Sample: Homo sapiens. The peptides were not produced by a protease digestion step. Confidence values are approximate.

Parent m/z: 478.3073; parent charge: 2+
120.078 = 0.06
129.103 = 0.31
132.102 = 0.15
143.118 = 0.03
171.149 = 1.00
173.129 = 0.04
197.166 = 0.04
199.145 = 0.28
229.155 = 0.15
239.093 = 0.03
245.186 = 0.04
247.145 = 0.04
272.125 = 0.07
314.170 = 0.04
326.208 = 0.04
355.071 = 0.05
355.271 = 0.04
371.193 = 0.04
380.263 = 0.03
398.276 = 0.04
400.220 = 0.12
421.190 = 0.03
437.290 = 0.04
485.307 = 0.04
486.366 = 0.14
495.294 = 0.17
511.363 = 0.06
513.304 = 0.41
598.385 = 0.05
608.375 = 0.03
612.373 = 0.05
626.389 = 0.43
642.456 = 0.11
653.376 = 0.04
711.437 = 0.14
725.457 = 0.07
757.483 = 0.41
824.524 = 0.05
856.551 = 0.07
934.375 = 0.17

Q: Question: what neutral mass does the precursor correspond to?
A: First m/z − 1.00728, then × 2: 954.600 Da.

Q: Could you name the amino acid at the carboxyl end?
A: Leucine or isoleucine, symbol L/I.

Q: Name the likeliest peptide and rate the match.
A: VVDGVKLLI 99%

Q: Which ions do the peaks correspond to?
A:
132.10 y(1)
171.15 a(2)
199.15 b(2)
245.19 y(2)
272.13 internal VDG
314.17 b(3)
355.27 internal KLL
371.19 b(4)
398.28 internal GVKL
400.22 internal DGVK
486.37 y(4)
642.46 y(6)
711.44 b(7)
757.48 y(7)
824.52 b(8)
856.55 y(8)